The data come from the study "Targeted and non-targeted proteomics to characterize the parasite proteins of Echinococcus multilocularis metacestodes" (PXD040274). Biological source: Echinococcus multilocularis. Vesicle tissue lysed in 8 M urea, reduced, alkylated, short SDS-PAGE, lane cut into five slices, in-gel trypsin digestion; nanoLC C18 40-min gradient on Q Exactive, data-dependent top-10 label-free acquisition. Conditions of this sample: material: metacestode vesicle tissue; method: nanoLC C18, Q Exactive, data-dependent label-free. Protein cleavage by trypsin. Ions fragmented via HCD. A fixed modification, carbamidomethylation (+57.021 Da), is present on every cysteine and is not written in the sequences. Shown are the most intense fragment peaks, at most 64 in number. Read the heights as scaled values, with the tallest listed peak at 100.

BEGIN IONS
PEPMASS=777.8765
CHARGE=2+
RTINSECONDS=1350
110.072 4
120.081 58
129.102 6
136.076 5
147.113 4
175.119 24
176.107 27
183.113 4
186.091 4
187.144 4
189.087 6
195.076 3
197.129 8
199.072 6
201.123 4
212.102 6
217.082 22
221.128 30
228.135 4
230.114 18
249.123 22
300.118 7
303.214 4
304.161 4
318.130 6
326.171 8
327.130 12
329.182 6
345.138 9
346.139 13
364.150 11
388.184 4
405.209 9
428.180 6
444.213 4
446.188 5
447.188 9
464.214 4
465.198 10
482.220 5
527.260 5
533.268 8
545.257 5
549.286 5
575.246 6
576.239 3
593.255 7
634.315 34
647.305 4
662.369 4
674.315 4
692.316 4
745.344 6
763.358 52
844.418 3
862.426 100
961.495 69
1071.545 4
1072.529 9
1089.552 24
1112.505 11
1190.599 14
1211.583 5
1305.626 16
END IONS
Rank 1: FTDTQVVETQTER picked at isotope +1
Conf.: 90%
Molecular formula: C65H104N18O26
Explained intensity: 82%
Residues whose order the peaks leave open: F1-T2
Ions assigned: 120.081: immonium F, 175.119: y1, 189.087: TD-CO internal, 199.072: TD-H2O internal, 212.102: TQ-H2O internal, 217.082: TD internal, 221.128: a2, 228.135: QV internal, 230.114: TQ internal, 249.123: b2, 300.118: TDT-H2O internal, 304.161: y2, 318.130: TDT internal, 327.130: DTQ-H2O internal, 329.182: TQV internal, 345.138: DTQ internal, 346.139: b3-H2O, 364.150: b3, 388.184: y3-NH3, 405.209: y3, 446.188: TDTQ internal, 447.188: b4-H2O, 465.198: b4, 533.268: y4, 575.246: b5-H2O, 593.255: b5, 634.315: y5, 674.315: b6-H2O, 745.344: y6-H2O, 763.358: y6, 844.418: y7-H2O, 862.426: y7, 961.495: y8, 1071.545: y9-H2O, 1072.529: y9-NH3, 1089.552: y9, 1190.599: y10, 1305.626: y11